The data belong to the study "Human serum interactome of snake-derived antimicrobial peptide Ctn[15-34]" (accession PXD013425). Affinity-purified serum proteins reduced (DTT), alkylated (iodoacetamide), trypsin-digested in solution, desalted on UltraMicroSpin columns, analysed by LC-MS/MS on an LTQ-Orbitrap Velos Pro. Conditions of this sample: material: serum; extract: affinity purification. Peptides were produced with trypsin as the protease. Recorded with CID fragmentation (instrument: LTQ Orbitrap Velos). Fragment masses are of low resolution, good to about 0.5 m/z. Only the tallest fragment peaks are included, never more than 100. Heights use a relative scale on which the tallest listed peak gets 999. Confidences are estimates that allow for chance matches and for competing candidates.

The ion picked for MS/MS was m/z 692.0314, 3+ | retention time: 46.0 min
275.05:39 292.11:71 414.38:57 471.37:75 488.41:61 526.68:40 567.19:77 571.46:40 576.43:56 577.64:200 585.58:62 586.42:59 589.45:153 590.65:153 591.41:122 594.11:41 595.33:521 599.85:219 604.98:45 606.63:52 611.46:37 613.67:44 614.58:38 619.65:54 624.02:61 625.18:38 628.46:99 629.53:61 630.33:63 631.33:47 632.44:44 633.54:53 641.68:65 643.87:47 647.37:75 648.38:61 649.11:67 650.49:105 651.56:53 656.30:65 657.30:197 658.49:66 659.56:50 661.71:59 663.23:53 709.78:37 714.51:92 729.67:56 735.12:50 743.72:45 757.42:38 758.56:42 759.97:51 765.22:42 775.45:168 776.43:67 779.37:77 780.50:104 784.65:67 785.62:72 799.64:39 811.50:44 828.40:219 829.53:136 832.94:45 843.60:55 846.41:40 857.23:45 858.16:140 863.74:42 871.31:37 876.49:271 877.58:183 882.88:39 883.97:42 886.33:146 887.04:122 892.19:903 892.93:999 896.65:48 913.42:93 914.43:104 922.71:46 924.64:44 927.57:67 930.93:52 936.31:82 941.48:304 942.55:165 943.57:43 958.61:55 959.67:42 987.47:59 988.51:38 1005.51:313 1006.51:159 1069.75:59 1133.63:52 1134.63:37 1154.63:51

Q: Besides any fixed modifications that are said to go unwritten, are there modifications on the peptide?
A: The answer is no.

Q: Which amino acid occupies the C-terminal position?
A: The residue is lysine (K).

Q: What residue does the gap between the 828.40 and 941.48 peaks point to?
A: Observed 113.08, residue mass 113.08, matched to leucine or isoleucine (L/I).

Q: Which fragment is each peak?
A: y6 = 589.45; y7 = 775.45; y8 = 876.49; y9 = 1005.51; y10 = 1133.63; b6 = 657.30; b7 = 714.51; b8 = 828.40; b9 = 941.48; b11++ = 599.85; b12++ = 650.49; b16++ = 886.33; b17++ = 936.31; y7-H2O = 757.42; b6 13C = 658.49; y7 13C = 776.43; y8 13C = 877.58; b9 13C = 942.55; y9 13C = 1006.51; y10 13C = 1134.63

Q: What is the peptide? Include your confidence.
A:
- GRVTGWGNLKETWTANVGK (firm)

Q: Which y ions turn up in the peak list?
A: y6, y7, y8, y9 and y10.

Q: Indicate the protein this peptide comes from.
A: Prothrombin (F2, P00734), residues 499 to 517.

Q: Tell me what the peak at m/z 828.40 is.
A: The identity of the m/z 828.40 peak is b8: the first 8 residues (GRVTGWGN), charge 1+.

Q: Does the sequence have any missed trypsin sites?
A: The sequence shows 2: after R2 and K10.